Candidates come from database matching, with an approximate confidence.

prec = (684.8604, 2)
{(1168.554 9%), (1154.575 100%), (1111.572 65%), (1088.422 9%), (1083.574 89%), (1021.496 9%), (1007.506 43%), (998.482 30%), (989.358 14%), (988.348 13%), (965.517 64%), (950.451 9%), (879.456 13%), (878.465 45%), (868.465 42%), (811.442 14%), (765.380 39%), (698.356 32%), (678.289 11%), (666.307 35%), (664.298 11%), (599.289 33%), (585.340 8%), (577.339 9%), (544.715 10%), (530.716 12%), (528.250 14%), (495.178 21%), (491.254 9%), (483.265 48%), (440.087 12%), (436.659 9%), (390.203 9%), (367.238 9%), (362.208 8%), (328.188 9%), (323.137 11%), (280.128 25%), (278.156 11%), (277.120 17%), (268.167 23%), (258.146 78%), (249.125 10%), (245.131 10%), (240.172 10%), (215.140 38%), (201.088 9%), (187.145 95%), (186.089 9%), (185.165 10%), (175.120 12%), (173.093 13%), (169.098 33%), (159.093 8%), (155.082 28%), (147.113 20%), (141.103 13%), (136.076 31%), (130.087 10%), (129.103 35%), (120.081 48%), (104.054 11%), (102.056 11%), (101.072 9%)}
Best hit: TLFELVSEGIPAA plus a sodium ion in place of a proton (+21.982 Da), site not determined [0.90]
From protein: Probable cytosol aminopeptidase (pepA, Q72F03)
Location: 495-507
Ions assigned: 102.056 (immonium E), 120.081 (immonium F), 141.103 (int PA-CO), 169.098 (int PA), 187.145 (a2+), 215.140 (b2+), 249.125 (int FE-CO), 258.146 (y3+), 268.167 (int GIP), 277.120 (int FE), 362.208 (b3+), 390.203 (int LFE), 491.254 (b4+), 666.307 (y7+), 765.380 (y8+), 878.465 (y9+), 998.482 (b9+), 1007.506 (y10+), 1083.574 (a10+), 1111.572 (b10+), 1154.575 (y11+)

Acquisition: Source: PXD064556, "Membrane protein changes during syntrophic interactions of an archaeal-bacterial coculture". Organisms in this study: Nitratidesulfovibrio vulgaris str. Hildenborough and Methanococcus maripaludis S2. Proteolytic enzyme: trypsin. Tandem mass spectra were obtained on Orbitrap Exploris 480 by means of HCD fragmentation.